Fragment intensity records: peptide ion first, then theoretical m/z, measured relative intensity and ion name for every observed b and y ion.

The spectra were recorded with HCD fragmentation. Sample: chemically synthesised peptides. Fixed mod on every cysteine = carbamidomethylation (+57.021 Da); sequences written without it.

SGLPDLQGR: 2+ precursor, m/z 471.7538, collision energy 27
145.061=2 b2+
232.140=2 y2+
258.145=9 b3+
343.185=100 y6++
360.199=3 y3+
399.727=5 y7++
473.283=10 y4+
588.310=9 y5+
685.363=73 y6+

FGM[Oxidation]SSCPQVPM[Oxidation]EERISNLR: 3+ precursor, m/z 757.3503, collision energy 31
175.119=11 y1+
205.097=10 b2+
352.133=12 b3+
439.165=4 b4+
444.257=4 y7++
582.296=5 y9++
630.822=38 y10++
680.356=8 y11++
744.385=4 y12++
792.912=100 y13++
872.927=30 y14++
916.443=25 y15++
959.959=31 y16++
1061.988=3 y18++

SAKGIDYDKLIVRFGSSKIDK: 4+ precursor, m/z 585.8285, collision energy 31
147.113=100 y1+
159.076=18 b2+
262.140=31 y2+
287.171=6 b3+
344.193=12 b4+
375.224=10 y3+
457.277=15 b5+
497.640=9 y13+++
519.291=12 y9++
536.303=6 b14+++
546.290=14 b10++
568.825=11 y10++
572.304=24 b6+
584.321=11 b16+++
590.351=20 y5+
625.367=45 y11++
628.679=5 y16+++
656.030=8 b18+++
666.374=6 y17+++
681.909=48 y12++
685.381=30 y18+++
728.079=20 y19+++
732.067=6 b20+++
734.404=6 y7+
735.367=11 b7+
745.956=15 y13++
850.394=11 b8+
942.515=10 y16++

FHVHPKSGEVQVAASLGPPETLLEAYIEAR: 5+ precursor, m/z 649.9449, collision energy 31
175.119=26 y1+
244.645=5 y4++
246.156=48 y2+
285.135=29 b2+
326.177=6 y5++
361.695=3 y6++
375.199=41 y3+
384.203=23 b3+
416.216=39 b11+++
417.224=3 b7++
449.239=25 b12+++
472.918=18 b13+++
488.283=53 y4+
510.257=8 b9++
521.262=32 b4+
525.607=9 b15+++
539.301=4 y9++
559.791=24 b10++
563.302=5 b16+++
582.309=6 b17+++
623.820=100 b11++
647.011=8 b19+++
651.346=89 y5+
673.354=69 b12++
702.872=10 y12++
708.873=49 b13++
722.383=89 y6+
723.708=5 b21+++
744.391=40 b14++
746.410=8 b6+
751.398=86 y13++
761.402=4 b22+++
779.909=39 y14++
787.907=34 b15++
836.451=10 y15++
844.449=9 b16++
851.426=87 y7+
872.960=29 b17++
890.463=5 b8+
921.487=4 b18++
964.510=39 y8+
1019.506=5 b9+
1077.594=16 y9+
1118.574=5 b10+
1178.642=10 y10+
1307.684=4 y11+
1404.737=25 y12+

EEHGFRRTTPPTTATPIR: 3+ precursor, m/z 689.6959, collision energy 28
175.119=100 y1+
385.256=6 y3+
396.151=8 b3+
428.748=6 y8++
456.725=15 b7++
477.274=57 y9++
486.303=6 y4+
507.249=11 b8++
557.341=6 y5+
557.773=28 b9++
656.373=15 y12++
658.388=17 y6+
705.350=6 b12++
759.436=8 y7+
791.392=17 b14++
841.916=43 b15++
856.489=26 y8+
946.984=62 b17++
953.541=53 y9+